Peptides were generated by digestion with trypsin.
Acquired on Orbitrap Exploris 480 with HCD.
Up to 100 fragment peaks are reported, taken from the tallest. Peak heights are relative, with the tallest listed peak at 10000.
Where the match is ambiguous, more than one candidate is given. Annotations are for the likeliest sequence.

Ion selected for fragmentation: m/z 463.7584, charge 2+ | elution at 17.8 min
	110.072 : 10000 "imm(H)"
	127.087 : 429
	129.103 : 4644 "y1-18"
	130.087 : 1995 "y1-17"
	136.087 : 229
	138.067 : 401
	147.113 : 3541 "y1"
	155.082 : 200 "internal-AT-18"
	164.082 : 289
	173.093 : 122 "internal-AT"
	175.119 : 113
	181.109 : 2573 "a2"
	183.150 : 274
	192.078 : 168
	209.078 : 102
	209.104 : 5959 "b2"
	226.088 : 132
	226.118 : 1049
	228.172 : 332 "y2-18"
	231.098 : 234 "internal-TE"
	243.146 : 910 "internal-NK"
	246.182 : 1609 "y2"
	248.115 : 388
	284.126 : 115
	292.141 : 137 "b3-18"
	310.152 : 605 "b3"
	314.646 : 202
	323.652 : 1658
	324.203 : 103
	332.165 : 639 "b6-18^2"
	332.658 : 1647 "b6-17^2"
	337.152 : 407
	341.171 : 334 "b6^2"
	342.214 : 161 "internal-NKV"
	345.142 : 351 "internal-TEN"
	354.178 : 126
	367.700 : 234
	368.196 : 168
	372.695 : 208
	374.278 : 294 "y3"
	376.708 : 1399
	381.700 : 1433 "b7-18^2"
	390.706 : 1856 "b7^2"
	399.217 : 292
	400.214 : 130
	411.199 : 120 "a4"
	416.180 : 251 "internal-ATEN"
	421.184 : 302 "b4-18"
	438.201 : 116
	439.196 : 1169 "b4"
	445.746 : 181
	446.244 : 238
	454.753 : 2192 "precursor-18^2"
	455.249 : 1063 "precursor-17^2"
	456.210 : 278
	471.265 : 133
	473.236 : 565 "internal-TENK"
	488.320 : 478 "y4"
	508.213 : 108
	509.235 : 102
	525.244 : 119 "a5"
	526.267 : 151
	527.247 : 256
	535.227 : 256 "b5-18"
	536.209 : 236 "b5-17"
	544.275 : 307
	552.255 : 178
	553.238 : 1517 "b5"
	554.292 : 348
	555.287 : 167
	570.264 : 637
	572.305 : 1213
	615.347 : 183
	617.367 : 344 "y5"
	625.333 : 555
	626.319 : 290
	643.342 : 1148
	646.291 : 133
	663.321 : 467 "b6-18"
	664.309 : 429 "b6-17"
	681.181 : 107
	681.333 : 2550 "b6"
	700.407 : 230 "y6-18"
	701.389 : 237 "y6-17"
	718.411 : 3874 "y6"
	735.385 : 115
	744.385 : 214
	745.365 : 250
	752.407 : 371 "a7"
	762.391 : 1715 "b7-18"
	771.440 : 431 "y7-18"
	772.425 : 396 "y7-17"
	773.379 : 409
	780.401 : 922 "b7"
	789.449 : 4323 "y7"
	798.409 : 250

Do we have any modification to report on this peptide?
No reportable modification.

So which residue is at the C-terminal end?
Lysine (K)

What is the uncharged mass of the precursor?
With 1.00728 as the proton mass, (m/z − 1.00728) × 2 = 925.502 Da.

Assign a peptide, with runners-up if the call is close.
HATENKVK, 99%

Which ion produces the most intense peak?
The annotation at m/z 110.072 is imm(H), which stands for the immonium ion of histidine.

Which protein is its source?
Myosin heavy chain 3 (myh3, A0A803TQ84, Anolis carolinensis), residues 973 to 980; number of other genes with the same peptide: 15.